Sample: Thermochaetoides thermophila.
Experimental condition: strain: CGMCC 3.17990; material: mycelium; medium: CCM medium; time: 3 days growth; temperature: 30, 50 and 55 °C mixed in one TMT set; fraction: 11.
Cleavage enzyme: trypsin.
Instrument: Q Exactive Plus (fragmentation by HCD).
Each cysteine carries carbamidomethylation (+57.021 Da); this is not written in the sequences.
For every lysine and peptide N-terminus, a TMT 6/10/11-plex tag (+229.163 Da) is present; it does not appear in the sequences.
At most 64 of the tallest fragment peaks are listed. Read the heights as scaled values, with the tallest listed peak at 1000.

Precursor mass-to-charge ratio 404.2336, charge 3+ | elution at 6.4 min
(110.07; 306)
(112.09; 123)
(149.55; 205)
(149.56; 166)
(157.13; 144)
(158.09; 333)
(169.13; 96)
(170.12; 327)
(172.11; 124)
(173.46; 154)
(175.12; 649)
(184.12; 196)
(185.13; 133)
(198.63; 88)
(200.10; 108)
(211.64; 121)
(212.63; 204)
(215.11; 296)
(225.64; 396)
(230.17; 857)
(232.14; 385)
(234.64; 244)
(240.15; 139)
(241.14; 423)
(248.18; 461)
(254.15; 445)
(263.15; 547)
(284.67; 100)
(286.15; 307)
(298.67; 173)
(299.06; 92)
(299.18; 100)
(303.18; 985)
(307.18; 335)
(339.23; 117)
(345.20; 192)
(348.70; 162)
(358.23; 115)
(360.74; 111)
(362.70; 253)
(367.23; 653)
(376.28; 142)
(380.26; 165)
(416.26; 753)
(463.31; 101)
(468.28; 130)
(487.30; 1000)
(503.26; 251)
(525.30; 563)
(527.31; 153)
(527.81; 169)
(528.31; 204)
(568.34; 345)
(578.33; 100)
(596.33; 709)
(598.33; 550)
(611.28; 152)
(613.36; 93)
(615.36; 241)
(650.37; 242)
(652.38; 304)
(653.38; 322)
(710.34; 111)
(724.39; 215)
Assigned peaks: 110.07 = immonium H; 112.09 = immonium R-NH3; 157.13 = AI-CO internal; 158.09 = y1-NH3; 172.11 = AQ-CO internal; 175.12 = y1; 184.12 = b1++; 185.13 = AI internal; 200.10 = AQ internal; 215.11 = y2-NH3; 225.64 = b2-H2O++; 230.17 = tag ion; 232.14 = y2; 234.64 = b2++; 254.15 = b3-H2O++; 263.15 = b3++; 286.15 = y3-NH3; 298.67 = b4++; 303.18 = y3; 339.23 = a1; 362.70 = b5++; 367.23 = b1; 416.26 = y4; 468.28 = b2; 487.30 = y5; 525.30 = b3; 568.34 = a4; 578.33 = b4-H2O; 596.33 = b4; 598.33 = y6-NH3; 615.36 = y6; 724.39 = b5
ID: HTGAQAIAGR [high, 99%]
Monoisotopic mass: 1209.6781 Da; Intensity explained: 67%; Bond coverage: 9 of 9; Source protein: Small ribosomal subunit protein uS2 (RPS0, G0RYF9); Position in protein: 95-104; Organism: Chaetomium thermophilum; Residues whose order the peaks leave open: none